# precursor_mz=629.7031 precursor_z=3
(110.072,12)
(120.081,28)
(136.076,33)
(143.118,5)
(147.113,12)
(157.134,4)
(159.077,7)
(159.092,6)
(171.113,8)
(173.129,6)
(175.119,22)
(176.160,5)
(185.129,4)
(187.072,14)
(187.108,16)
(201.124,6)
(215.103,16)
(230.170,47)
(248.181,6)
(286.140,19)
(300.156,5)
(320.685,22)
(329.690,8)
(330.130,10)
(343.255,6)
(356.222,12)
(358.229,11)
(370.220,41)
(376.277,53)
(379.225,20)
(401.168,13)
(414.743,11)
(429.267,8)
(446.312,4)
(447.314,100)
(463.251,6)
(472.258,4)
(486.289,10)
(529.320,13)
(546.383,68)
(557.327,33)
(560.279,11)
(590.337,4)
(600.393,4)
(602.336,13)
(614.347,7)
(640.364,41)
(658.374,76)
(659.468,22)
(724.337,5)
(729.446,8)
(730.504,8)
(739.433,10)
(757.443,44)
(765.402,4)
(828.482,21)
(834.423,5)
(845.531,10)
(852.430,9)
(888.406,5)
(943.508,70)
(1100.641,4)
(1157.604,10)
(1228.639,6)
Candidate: (tmt)-QAGATVADVDALVAK(tmt) (99%)
Monoisotopic mass: 1886.0879 Da; Precursor error: -0.2 ppm; Matched intensity: 70%; Cleavages seen: 14 of 14; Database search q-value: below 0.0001; Source protein: Electron transfer flavoprotein subunit beta (Etfb, Q8MR58); Position in protein: 233-247; Precursor neutral mass: 1886.087 Da
Interpreted peaks:
(110.072,12) unassigned
(120.081,28) unassigned
(136.076,33) unassigned
(143.118,5) VA-CO internal
(147.113,12) unassigned
(157.134,4) AL-CO internal
(159.077,7) AD-CO internal
(159.092,6) unassigned
(171.113,8) VA internal
(173.129,6) TV-CO internal
(175.119,22) unassigned
(176.160,5) unassigned
(185.129,4) AL internal
(187.072,14) AD internal
(187.108,16) DV-CO internal
(201.124,6) TV internal
(215.103,16) DV internal
(230.170,47) intact tag
(248.181,6) unassigned
(286.140,19) VAD internal
(300.156,5) DAL internal
(320.685,22) unassigned
(329.690,8) unassigned
(330.130,10) DVD internal
(343.255,6) unassigned
(356.222,12) unassigned
(358.229,11) b1
(370.220,41) unassigned
(376.277,53) y1
(379.225,20) unassigned
(401.168,13) ADVD internal
(414.743,11) unassigned
(429.267,8) b2
(446.312,4) unassigned
(447.314,100) y2
(463.251,6) unassigned
(472.258,4) unassigned
(486.289,10) b3
(529.320,13) unassigned
(546.383,68) y3
(557.327,33) b4
(560.279,11) unassigned
(590.337,4) unassigned
(600.393,4) unassigned
(602.336,13) unassigned
(614.347,7) unassigned
(640.364,41) b5-H2O
(658.374,76) b5
(659.468,22) y4
(724.337,5) unassigned
(729.446,8) a6
(730.504,8) y5
(739.433,10) b6-H2O
(757.443,44) b6
(765.402,4) unassigned
(828.482,21) b7
(834.423,5) unassigned
(845.531,10) y6
(852.430,9) unassigned
(888.406,5) unassigned
(943.508,70) b8
(1100.641,4) unassigned
(1157.604,10) b10
(1228.639,6) b11

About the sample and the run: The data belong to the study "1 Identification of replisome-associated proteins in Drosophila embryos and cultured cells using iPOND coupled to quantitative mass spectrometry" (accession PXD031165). The sample is from Drosophila melanogaster. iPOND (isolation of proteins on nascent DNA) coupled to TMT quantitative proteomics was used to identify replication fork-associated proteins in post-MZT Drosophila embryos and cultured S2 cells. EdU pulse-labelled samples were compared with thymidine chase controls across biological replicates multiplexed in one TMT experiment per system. The sample: extract: iPOND streptavidin pull-down of EdU-labelled nascent chromatin; multiplexed conditions: EdU pulse and thymidine chase replicates. The proteins underwent trypsin digestion. Fragmentation used: HCD.